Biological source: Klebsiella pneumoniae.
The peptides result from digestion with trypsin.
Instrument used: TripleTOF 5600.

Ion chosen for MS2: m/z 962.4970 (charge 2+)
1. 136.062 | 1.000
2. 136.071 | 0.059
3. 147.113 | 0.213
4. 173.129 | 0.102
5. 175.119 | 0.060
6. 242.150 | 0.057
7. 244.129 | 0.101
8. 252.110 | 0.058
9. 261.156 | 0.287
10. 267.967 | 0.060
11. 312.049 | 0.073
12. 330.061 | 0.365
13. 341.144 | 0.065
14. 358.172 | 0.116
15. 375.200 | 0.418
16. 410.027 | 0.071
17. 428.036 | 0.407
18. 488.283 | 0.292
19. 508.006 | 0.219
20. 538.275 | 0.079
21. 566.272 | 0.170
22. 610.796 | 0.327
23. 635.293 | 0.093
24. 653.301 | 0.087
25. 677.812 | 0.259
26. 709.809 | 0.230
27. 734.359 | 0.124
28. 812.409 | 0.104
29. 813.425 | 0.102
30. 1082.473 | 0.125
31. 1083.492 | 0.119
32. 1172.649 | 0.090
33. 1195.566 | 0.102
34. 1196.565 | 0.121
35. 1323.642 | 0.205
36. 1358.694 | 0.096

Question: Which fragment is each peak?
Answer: 147.113 (y_1 +K) | 261.156 (y_2 +N) | 375.200 (y_3 +N) | 488.283 (y_4 +L) | 1172.649 (y_10) | 566.272 (b_6) | 653.301 (b_7 +S) | 1082.473 (b_11) | 1195.566 (b_12 +L) | 1323.642 (b_13 +Q) | 244.129 (y_2-NH3) | 358.172 (y_3-NH3) | 635.293 (b_7-H2O) | 734.359 (b_8-H2O) | 173.129 (a_2) | 538.275 (a_6) | 252.110 (int(GGH)) | 1196.565 (b_12+i)

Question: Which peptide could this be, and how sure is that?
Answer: SINGGHSVSNELQLLNNK (confidence 0.99)

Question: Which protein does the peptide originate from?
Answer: Glycosyl transferase (NCTC9140_01512, A0A377TJH6), residues 675 to 692 (not unique: other genes encoding it, 12).

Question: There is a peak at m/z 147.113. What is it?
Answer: Identity of m/z 147.113: y_1 - the last residue (K), charge 1+.